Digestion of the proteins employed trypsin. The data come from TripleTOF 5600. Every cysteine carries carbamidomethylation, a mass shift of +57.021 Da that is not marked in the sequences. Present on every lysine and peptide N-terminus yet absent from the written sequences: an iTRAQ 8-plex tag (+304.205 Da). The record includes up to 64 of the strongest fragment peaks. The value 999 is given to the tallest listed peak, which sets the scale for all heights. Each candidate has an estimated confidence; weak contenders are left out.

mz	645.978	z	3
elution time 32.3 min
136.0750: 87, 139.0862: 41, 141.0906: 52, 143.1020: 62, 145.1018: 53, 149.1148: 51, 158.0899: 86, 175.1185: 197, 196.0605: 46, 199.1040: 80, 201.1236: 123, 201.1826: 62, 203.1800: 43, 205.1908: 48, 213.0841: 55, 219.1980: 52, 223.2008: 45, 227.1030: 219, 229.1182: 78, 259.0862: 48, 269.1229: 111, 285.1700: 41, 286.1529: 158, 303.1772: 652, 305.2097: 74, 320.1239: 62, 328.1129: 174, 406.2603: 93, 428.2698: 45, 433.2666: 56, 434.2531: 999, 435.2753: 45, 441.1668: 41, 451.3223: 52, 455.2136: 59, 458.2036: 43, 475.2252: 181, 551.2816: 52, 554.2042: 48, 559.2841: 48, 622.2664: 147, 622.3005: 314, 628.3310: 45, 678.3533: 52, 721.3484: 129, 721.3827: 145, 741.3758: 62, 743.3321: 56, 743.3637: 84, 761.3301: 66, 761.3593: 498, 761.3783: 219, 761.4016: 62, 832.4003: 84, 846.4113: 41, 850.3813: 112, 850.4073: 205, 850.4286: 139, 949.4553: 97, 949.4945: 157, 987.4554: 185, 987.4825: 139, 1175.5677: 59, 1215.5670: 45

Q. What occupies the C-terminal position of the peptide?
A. R, arginine.

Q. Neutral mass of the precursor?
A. The neutral mass is 1934.912 Da, from (m/z − 1.00728) × 3.

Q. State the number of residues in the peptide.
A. Length: 14 residues.

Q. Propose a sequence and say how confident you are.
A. EPDDPEVEVFGDQR
Estimated confidence: firm, 99%
Other candidates: n/a

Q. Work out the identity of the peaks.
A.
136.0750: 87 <unassigned>, 139.0862: 41 <unassigned>, 141.0906: 52 <unassigned>, 143.1020: 62 <unassigned>, 145.1018: 53 <unassigned>, 149.1148: 51 <unassigned>, 158.0899: 86 <y1-NH3>, 175.1185: 197 <y1>, 196.0605: 46 <unassigned>, 199.1040: 80 <unassigned>, 201.1236: 123 <internal EV-CO>, 201.1826: 62 <unassigned>, 203.1800: 43 <unassigned>, 205.1908: 48 <unassigned>, 213.0841: 55 <unassigned>, 219.1980: 52 <unassigned>, 223.2008: 45 <unassigned>, 227.1030: 219 <internal PE>, 229.1182: 78 <internal EV>, 259.0862: 48 <unassigned>, 269.1229: 111 <unassigned>, 285.1700: 41 <unassigned>, 286.1529: 158 <y2-NH3>, 303.1772: 652 <y2>, 305.2097: 74 <whole tag>, 320.1239: 62 <internal FGD>, 328.1129: 174 <internal PDD>, 406.2603: 93 <a1>, 428.2698: 45 <unassigned>, 433.2666: 56 <unassigned>, 434.2531: 999 <b1>, 435.2753: 45 <unassigned>, 441.1668: 41 <unassigned>, 451.3223: 52 <unassigned>, 455.2136: 59 <internal PEVE>, 458.2036: 43 <y4-NH3>, 475.2252: 181 <y4>, 551.2816: 52 <unassigned>, 554.2042: 48 <internal PDDPE>, 559.2841: 48 <unassigned>, 622.2664: 147 <unassigned>, 622.3005: 314 <unassigned>, 628.3310: 45 <unassigned>, 678.3533: 52 <unassigned>, 721.3484: 129 <unassigned>, 721.3827: 145 <unassigned>, 741.3758: 62 <unassigned>, 743.3321: 56 <y13-NH3(2+)>, 743.3637: 84 <unassigned>, 761.3301: 66 <unassigned>, 761.3593: 498 <b4>, 761.3783: 219 <unassigned>, 761.4016: 62 <unassigned>, 832.4003: 84 <y7-H2O>, 846.4113: 41 <unassigned>, 850.3813: 112 <unassigned>, 850.4073: 205 <y7>, 850.4286: 139 <unassigned>, 949.4553: 97 <unassigned>, 949.4945: 157 <unassigned>, 987.4554: 185 <b6>, 987.4825: 139 <unassigned>, 1175.5677: 59 <y10>, 1215.5670: 45 <b8>

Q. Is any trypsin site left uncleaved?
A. No site was missed.

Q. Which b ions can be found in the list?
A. b1, b4, b6 and b8.